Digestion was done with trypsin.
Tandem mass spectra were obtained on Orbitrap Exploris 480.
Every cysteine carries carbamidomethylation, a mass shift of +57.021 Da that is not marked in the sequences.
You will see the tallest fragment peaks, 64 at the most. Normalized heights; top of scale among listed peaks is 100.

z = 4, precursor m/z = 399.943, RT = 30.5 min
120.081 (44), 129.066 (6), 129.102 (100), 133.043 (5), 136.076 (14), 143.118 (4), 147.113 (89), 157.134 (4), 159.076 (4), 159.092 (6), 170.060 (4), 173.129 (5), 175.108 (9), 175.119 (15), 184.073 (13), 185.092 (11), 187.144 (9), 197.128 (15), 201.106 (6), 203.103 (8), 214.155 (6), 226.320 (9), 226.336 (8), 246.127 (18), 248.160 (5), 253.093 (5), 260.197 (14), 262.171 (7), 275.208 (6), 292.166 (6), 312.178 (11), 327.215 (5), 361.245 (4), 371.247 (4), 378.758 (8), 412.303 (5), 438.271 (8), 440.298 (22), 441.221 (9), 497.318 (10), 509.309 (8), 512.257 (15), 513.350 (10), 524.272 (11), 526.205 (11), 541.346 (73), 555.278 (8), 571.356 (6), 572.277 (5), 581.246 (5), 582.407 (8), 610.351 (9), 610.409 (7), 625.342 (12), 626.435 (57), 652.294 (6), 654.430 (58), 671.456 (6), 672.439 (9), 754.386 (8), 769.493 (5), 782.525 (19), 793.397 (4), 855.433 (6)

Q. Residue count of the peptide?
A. Number of residues: 13.

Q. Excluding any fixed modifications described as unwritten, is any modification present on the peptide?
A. No reportable modification.

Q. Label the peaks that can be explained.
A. y(1) +K at 147.113, y(2) +K at 275.208, y(3) +Y at 438.271, y(4) +A at 509.309, y(5) +T at 610.351, b(4) at 526.205, y(1)-H2O at 129.102, a(2) at 246.127, imm(Y) at 136.076, imm(W) at 159.092

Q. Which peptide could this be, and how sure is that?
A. SWHDMQTTTAYKK
ID confidence: very high, 99%
Apparently also in the isolation window: RGILTLK (2+), giving y(2) at 260.197, b(3) at 327.215, y(3) at 361.245, b(4) at 440.298, b(5) at 541.346, b(6) at 654.430